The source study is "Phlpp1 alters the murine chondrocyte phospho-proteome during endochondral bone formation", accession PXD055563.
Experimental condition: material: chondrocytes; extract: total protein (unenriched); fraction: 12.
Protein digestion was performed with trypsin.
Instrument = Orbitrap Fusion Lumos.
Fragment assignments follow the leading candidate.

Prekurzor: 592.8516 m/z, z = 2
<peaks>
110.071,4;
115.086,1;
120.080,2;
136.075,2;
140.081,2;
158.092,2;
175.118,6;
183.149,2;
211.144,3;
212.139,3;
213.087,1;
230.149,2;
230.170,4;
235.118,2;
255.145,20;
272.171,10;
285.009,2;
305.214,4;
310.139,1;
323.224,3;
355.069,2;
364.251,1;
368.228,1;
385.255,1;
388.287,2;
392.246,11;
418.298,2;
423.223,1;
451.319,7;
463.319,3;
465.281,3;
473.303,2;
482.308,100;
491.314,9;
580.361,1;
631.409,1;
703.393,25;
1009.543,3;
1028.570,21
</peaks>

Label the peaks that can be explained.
[(175.12, "y(1)+ +R"), (272.17, "y(2)+ +P"), (385.26, "y(3)+ +L"), (482.31, "y(4)+ +P"), (392.25, "b(1)+ +[TMTpro]-S"), (491.31, "b(2)+ +V"), (703.39, "b(4)+ +PD"), (158.09, "y(1)-NH3+"), (255.15, "y(2)-NH3+"), (368.23, "y(3)-NH3+"), (465.28, "y(4)-NH3+"), (473.30, "b(2)-H2O+"), (364.25, "a(1)+"), (463.32, "a(2)+"), (183.15, "internal-PL-CO"), (211.14, "internal-PL"), (213.09, "internal-PD"), (310.14, "internal-PDP"), (423.22, "internal-PDPL"), (305.21, "cleaved tag")]

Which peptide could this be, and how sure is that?
[TMTpro]-SVPDPLPR
Confidence: 0.99
Alternatives: -

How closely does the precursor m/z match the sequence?
The error is +0.1 ppm relative to the theoretical m/z of 592.8516.